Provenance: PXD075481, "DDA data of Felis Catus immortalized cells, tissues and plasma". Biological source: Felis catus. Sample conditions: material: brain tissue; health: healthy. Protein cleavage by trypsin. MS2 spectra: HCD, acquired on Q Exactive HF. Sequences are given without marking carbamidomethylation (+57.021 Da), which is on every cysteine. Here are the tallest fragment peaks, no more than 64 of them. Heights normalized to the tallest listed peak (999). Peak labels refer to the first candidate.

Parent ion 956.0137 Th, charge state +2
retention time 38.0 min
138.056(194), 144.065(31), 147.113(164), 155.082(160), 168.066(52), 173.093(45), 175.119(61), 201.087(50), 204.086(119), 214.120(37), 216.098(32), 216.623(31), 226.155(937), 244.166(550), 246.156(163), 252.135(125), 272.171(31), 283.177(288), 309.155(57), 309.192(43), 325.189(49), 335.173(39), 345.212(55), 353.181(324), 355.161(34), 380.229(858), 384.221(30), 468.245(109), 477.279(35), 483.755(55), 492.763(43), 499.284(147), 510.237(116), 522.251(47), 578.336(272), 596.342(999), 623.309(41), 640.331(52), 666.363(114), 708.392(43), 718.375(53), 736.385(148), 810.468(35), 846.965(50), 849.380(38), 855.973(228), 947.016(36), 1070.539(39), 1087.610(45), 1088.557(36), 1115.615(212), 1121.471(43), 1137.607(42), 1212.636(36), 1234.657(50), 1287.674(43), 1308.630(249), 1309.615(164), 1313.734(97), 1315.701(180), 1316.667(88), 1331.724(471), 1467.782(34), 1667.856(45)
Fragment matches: 147.113 [y1], 155.082 [internal PG], 173.093 [a2], 201.087 [b2], 226.155 [y2-18], 244.166 [y2], 252.135 [internal PGP], 283.177 [internal GPK], 345.212 [y3], 353.181 [internal PPGT], 355.161 [b4], 380.229 [internal PGPK], 384.221 [y4-18], 477.279 [internal PGPKP], 499.284 [y5], 522.251 [internal PPPET], 578.336 [y6-18], 596.342 [y6], 666.363 [y13^2+], 810.468 [y8], 846.965 [y17-18^2+], 855.973 [y17^2+], 947.016 [prec-18^2+], 1137.607 [y11], 1234.657 [y12], 1315.701 [b13], 1331.724 [y13], 1667.856 [b17]
Sequence: AEPGPKPPPETTLPPGTPK
Assignment confidence: 99%
Calculated mass: 1910.0149 Da
Intensity explained: 70%
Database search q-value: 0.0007
Neutral mass: 1910.013 Da